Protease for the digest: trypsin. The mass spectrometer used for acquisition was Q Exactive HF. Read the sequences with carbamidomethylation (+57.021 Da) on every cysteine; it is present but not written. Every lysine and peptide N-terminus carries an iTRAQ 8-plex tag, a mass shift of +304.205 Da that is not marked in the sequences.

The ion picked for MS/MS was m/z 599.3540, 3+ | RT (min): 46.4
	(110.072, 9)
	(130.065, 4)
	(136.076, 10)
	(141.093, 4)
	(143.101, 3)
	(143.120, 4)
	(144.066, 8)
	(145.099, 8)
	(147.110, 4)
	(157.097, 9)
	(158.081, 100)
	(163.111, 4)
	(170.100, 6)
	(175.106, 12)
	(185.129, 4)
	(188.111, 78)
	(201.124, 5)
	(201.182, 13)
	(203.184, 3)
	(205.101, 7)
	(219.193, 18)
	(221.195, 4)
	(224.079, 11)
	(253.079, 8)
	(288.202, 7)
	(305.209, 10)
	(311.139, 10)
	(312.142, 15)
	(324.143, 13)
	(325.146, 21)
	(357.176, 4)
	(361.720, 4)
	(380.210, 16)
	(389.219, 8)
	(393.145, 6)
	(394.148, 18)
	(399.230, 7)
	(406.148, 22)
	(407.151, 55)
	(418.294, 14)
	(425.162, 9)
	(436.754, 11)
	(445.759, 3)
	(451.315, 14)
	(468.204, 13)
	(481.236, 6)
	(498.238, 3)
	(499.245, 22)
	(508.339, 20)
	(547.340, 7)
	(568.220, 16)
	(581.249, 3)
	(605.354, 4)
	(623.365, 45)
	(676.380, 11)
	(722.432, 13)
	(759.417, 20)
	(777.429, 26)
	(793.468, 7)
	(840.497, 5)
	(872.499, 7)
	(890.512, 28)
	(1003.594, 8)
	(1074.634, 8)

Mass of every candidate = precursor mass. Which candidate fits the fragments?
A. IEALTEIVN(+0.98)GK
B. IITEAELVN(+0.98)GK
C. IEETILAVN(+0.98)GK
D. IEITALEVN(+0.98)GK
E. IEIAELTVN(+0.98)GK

Which one? C, IEETILAVN(+0.98)GK. The b and y ion matches total 8 for A, 7 for B, 13 for C, 8 for D and 8 for E.

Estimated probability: 99%
Assigned peaks:
intact tag	305.209
y4++	361.720
b1	418.294
y1	451.315
y2	508.339
b2	547.340
y3-H2O	605.354
y3	623.365
b3	676.380
y4	722.432
b4-H2O	759.417
b4	777.429
y5	793.468
b5-H2O	872.499
b5	890.512
b6	1003.594
b7	1074.634